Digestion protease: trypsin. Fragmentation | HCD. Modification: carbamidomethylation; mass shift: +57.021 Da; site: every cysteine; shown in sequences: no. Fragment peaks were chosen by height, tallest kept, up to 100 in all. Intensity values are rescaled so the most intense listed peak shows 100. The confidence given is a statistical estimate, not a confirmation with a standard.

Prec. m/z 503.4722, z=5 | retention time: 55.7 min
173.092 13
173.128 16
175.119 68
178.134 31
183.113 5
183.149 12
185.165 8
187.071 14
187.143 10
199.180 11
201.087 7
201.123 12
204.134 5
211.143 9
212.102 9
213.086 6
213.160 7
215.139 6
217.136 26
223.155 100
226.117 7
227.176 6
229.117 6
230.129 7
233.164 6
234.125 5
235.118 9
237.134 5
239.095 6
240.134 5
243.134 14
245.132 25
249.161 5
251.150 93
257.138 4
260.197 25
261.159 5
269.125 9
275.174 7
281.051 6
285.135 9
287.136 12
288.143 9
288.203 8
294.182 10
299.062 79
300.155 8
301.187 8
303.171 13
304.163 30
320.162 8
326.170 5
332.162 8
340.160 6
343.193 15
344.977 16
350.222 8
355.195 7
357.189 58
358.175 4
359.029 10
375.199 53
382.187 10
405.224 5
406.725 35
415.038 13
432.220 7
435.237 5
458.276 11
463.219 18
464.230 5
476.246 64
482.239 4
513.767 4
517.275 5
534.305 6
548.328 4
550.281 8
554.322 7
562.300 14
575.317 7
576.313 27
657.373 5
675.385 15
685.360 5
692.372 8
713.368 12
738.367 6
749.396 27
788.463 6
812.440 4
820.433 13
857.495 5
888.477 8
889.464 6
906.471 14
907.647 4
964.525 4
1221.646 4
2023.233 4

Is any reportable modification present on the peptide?
No, none.

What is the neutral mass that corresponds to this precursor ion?
Multiplying (m/z − 1.00728) by 5 gives a neutral mass of 2512.325 Da.

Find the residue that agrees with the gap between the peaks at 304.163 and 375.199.
The two peaks differ by 71.036; this matches alanine (A), residue mass 71.037.

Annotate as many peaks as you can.
175.12 y1 +R | 304.16 y2 +E | 375.20 y3 +A | 476.25 y4 +T | 575.32 y5 +V | 738.37 y6 +Y | 906.47 y8 +PA | 251.15 b2 +HI | 576.31 b5 +PDL | 713.37 b6 +H | 357.19 b6²⁺ | 812.44 b7 +V | 406.73 b7²⁺ | 888.48 b16²⁺ | 287.14 y2-NH3 | 358.18 y3-NH3 | 554.32 b10-H2O²⁺ | 223.16 a2 | 173.09 int. TA | 173.13 int. IS-CO | 183.11 int. IS-H2O | 183.15 int. IP-CO | 185.17 int. VL-CO | 199.18 int. LI-CO | 201.09 int. AE | 201.12 int. IS | 211.14 int. IP | 213.09 int. PD | 213.16 int. VL | 227.18 int. LI | 229.12 int. DL | 235.12 int. HP | 237.13 int. HV | 257.14 int. FH-CO | 285.14 int. FH | 326.17 int. IPD | 332.16 int. PAY | 382.19 int. PFH | 550.28 int. PFHPA | 562.30 int. PDLHV | 675.39 int. PDLHVL

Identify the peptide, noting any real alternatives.
1. HIPDLHVLISTPFHPAYVTAER (prob. 99%)

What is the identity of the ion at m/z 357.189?
At m/z 357.189: b6²⁺, corresponding to the first 6 residues (HIPDLH), charge 2+.